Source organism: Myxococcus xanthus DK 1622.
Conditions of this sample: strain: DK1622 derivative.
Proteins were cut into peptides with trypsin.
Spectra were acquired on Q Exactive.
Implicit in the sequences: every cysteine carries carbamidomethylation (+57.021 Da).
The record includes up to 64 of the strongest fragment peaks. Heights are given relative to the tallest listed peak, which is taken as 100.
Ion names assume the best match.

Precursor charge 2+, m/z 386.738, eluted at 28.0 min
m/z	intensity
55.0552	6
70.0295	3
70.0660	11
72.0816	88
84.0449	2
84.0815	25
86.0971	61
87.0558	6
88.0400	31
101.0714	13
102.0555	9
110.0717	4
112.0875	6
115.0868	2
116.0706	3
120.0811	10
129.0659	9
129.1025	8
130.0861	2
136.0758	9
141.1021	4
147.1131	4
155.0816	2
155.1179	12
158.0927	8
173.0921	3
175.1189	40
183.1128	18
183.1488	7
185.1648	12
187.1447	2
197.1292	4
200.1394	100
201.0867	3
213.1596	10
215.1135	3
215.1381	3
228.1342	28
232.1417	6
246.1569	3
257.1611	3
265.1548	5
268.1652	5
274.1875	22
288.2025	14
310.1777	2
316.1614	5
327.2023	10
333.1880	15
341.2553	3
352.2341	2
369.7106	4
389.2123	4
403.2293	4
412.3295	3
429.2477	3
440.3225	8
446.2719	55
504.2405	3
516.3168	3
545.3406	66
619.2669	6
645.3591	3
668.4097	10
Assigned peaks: 72.08 imm(V) | 86.10 imm(L/I) | 87.06 a1 | 112.09 imm(R-NH3) | 158.09 y1-NH3 | 175.12 y1 | 185.16 internal-LV-CO | 187.14 internal-LT-CO | 197.13 internal-LT-H2O | 200.14 a2 | 213.16 internal-LV | 215.11 y2-NH3 | 215.14 internal-LT | 228.13 b2 | 232.14 y2 | 310.18 b3-NH3 | 316.16 y3-NH3 | 327.20 b3 | 333.19 y3 | 429.25 y4-NH3 | 446.27 y4 | 545.34 y5
Candidate peptides: {"NLVLTGR": 0.99}
Mods: none; Calculated mass: 771.4603 Da; Intensity explained: 64%; Precursor neutral mass: 771.461 Da; Order not fixed by the main ion series: N1-L2